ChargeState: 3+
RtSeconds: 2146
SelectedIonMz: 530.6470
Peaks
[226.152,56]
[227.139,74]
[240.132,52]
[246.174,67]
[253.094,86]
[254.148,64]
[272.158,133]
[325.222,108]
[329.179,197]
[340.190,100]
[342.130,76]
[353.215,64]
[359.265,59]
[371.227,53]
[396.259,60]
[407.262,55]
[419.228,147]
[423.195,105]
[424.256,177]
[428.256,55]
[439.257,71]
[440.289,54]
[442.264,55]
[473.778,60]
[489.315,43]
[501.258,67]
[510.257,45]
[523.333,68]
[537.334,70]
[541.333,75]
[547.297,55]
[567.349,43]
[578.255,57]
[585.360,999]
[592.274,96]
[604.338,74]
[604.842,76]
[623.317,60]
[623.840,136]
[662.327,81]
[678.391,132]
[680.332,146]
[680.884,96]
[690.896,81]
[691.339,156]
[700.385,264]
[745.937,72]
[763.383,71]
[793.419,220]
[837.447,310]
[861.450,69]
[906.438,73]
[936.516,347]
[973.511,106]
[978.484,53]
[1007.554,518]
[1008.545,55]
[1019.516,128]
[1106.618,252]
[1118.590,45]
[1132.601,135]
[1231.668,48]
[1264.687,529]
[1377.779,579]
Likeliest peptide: VILGTVAVHDPELVK (0.99)
Elemental formula: C73H124N18O21
Calculated monoisotopic mass: 1588.9188 Da
Matched intensity: 59%
Source protein: 1-(5-phosphoribosyl)-5-[(5-phosphoribosylamino)methylideneamino] imidazole-4-carboxamide isomerase (hisA, Q9A230)
Organism: Caulobacter vibrioides
Residues whose order the peaks leave open: P11-E12, L13-K15
Ions assigned:
| m/z | ion |
|---|---|
| 253.094 | internal HD |
| 254.148 | internal LGT-H2O |
| 272.158 | internal LGT |
| 342.130 | internal DPE |
| 359.265 | y3+ |
| 371.227 | internal LGTV |
| 419.228 | y7++ |
| 439.257 | internal PELV |
| 567.349 | y5-H2O+ |
| 585.360 | y5+ |
| 604.338 | y11++ |
| 604.842 | y11++ isotope |
| 623.840 | y12-H2O++ |
| 680.884 | y13-NH3++ |
| 700.385 | y6+ |
| 745.937 | y14++ |
| 837.447 | y7+ |
| 936.516 | y8+ |
| 1007.554 | y9+ |
| 1106.618 | y10+ |
| 1231.668 | b12+ |
| 1264.687 | y12+ |
| 1377.779 | y13+ |

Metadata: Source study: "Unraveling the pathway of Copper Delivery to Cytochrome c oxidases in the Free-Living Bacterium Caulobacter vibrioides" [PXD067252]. Sample: Caulobacter vibrioides NA1000. The protease used was trypsin. For these measurements the instrument was timsTOF Pro.